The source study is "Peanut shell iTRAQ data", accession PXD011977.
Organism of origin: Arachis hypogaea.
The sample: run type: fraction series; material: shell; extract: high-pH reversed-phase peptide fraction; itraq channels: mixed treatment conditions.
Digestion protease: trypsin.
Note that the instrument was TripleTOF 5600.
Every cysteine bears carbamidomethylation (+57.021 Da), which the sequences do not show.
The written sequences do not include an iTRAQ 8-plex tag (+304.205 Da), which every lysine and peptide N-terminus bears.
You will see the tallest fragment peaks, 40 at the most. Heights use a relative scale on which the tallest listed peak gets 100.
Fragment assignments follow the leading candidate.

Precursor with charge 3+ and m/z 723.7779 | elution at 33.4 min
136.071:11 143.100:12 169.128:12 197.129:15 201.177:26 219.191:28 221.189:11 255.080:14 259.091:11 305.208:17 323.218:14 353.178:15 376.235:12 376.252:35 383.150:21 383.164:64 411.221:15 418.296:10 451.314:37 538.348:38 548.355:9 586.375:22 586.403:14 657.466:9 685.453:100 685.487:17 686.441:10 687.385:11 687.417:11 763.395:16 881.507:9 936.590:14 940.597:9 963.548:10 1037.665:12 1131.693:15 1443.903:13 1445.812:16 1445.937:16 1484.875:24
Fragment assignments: PPGT internal = 353.178; b1+ = 376.252; y1+ = 451.314; y2+ = 538.348; b4+ = 685.453; b7+ = 936.590; y8+ = 1131.693
Call: APLVPPGTPVVNALSK at M+1 (unlikely, 30%); alternatively APLVPPGTPVVN(deam)ALSK (unlikely, 25%)
Either deamidation, or the instrument picked a heavier isotope.